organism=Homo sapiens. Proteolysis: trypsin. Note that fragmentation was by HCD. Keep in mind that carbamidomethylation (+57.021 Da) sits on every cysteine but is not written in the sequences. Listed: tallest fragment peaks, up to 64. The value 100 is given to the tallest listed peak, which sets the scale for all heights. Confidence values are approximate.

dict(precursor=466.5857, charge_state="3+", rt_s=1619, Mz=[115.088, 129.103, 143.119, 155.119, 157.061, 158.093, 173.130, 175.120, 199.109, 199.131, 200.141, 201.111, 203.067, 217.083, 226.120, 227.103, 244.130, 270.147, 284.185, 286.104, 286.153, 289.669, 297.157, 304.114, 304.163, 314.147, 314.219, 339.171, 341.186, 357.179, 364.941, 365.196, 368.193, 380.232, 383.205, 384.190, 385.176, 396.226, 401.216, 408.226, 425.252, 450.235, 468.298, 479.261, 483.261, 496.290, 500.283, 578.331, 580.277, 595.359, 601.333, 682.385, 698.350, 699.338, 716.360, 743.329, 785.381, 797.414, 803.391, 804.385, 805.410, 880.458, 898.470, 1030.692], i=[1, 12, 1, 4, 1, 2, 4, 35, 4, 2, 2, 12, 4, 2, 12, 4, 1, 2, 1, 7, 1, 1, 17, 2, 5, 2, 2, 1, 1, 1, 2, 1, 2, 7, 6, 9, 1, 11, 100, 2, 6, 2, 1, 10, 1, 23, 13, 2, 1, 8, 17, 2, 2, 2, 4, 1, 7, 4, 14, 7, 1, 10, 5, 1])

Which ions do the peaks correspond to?
175.120 y1 +R | 304.163 y2 +E | 401.216 y3 +P | 201.111 y3^2+ | 500.283 y4 +V | 601.333 y5 +T | 716.360 y6 +D | 803.391 y7 +S | 200.141 b2 +KA | 425.252 b4 +PQ | 496.290 b5 +A | 595.359 b6 +V | 682.385 b7 +S | 797.414 b8 +D | 898.470 b9 +T | 158.093 y1-NH3 | 286.153 y2-H2O | 383.205 y3-H2O | 384.190 y3-NH3 | 483.261 y4-NH3 | 698.350 y6-H2O | 699.338 y6-NH3 | 785.381 y7-H2O | 408.226 b4-NH3 | 479.261 b5-NH3 | 578.331 b6-NH3 | 289.669 b6-NH3^2+ | 880.458 b9-H2O | 468.298 a5 | 199.109 PE-CO internal | 203.067 SD internal | 217.083 DT internal | 226.120 PQ internal | 227.103 PE internal | 286.104 SDT-H2O internal | 297.157 APQ internal | 304.114 SDT internal | 368.193 APQA internal | 396.226 PQAV internal

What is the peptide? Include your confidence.
#1 KAPQAVSDTVPER: very high